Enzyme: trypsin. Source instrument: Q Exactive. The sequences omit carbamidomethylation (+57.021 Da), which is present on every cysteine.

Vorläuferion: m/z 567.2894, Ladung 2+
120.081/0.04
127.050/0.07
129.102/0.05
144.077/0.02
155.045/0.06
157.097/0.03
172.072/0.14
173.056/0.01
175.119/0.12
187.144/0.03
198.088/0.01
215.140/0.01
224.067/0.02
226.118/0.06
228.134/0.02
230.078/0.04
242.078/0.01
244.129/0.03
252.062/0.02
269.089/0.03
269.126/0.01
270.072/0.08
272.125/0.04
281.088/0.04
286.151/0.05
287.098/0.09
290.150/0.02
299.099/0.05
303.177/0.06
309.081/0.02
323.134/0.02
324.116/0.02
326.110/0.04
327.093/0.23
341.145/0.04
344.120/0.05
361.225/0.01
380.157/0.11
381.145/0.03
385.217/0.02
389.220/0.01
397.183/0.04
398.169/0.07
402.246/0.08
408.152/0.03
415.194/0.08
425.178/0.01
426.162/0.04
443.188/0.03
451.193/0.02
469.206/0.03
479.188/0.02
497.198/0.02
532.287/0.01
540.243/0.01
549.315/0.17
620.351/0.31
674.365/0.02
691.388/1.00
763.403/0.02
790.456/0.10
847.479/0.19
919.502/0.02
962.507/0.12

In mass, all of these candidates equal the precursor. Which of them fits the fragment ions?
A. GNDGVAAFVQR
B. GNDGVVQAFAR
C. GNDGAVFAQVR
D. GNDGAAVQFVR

Best fit: A

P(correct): 99%
Explained peaks: 120.081 is Imm-F, 129.102 is int GV-CO, 144.077 is a2, 155.045 is b2-NH3, 157.097 is int GV, 172.072 is b2, 173.056 is int DG, 175.119 is y1, 228.134 is int VQ, 230.078 is int ND, 269.089 is b3-H2O, 270.072 is b3-NH3, 272.125 is int DGV, 286.151 is y2-NH3, 287.098 is b3, 290.150 is int AAF, 303.177 is y2, 326.110 is b4-H2O, 327.093 is b4-NH3, 344.120 is b4, 385.217 is y3-NH3, 389.220 is int VAAF, 402.246 is y3, 415.194 is a5, 425.178 is b5-H2O, 426.162 is b5-NH3, 443.188 is b5, 497.198 is b6-NH3, 532.287 is y4-NH3, 549.315 is y4, 620.351 is y5, 674.365 is y6-NH3, 691.388 is y6, 790.456 is y7, 847.479 is y8, 962.507 is y9